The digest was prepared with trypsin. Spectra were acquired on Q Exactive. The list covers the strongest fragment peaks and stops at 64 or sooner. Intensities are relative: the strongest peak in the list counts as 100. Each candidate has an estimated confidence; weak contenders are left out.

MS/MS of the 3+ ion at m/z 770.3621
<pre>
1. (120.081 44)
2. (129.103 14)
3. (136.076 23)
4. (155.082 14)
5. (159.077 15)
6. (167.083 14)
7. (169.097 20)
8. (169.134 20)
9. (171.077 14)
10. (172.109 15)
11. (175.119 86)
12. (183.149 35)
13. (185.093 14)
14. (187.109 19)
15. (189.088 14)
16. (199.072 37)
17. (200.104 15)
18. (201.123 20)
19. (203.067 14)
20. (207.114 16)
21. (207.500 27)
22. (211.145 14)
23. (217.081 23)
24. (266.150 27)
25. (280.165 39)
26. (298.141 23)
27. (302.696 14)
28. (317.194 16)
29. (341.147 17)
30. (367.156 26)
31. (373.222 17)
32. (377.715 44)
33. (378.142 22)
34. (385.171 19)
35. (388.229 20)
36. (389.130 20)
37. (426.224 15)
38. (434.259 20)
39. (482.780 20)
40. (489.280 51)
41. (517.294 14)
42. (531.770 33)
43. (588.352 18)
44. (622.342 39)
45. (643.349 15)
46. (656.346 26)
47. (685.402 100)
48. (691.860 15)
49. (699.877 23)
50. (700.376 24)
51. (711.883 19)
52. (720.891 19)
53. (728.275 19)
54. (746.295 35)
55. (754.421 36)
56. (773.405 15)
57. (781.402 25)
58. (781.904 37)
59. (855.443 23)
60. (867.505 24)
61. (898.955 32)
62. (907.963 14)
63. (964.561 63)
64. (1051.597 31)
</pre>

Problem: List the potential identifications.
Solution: QASASDADVSDISPLS[Phospho]PVTAAAR
Probability: 99%

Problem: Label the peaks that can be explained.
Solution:
  159.08 internal AS
  167.08 internal SP-H2O
  169.10 internal VS-H2O
  172.11 a2
  175.12 y1
  183.15 internal PL-CO
  185.09 internal SP
  187.11 internal VS
  200.10 b2
  201.12 internal IS
  203.07 internal SD
  211.15 internal PL
  317.19 y3
  341.15 b4-NH3
  377.72 y8-H3PO4(2+)
  378.14 internal PLS[Phospho]
  388.23 y4
  389.13 internal SDAD
  434.26 y9-H3PO4(2+)
  482.78 y10-H3PO4(2+)
  489.28 y5
  531.77 y10(2+)
  588.35 y6
  685.40 y7
  728.28 b8-H2O
  746.30 b8
  754.42 y8-H3PO4
  867.51 y9-H3PO4
  964.56 y10-H3PO4
  1051.60 y11-H3PO4

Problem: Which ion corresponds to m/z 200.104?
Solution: Peak at m/z 200.104, assigned b2: the first 2 residues (QA), charge 1+.